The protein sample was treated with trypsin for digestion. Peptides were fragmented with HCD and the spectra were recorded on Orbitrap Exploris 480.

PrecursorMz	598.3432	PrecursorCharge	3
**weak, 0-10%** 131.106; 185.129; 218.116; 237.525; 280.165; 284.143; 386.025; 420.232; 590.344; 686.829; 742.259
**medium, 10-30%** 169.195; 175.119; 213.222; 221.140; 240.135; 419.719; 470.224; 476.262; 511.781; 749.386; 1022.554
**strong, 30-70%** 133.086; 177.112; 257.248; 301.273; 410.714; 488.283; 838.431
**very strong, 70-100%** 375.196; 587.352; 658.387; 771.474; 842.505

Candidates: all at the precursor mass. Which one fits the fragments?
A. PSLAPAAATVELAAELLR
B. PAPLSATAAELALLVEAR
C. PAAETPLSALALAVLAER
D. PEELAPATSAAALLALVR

The answer is C.

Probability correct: 99%
Peaks accounted for: 175.119 = y1, 375.196 = y3, 488.283 = y4, 587.352 = y5, 658.387 = y6, 771.474 = y7, 842.505 = y8, 240.135 = b3, 470.224 = b5, 838.431 = b9, 1022.554 = b11, 749.386 = b8-18, 185.129 = internal AL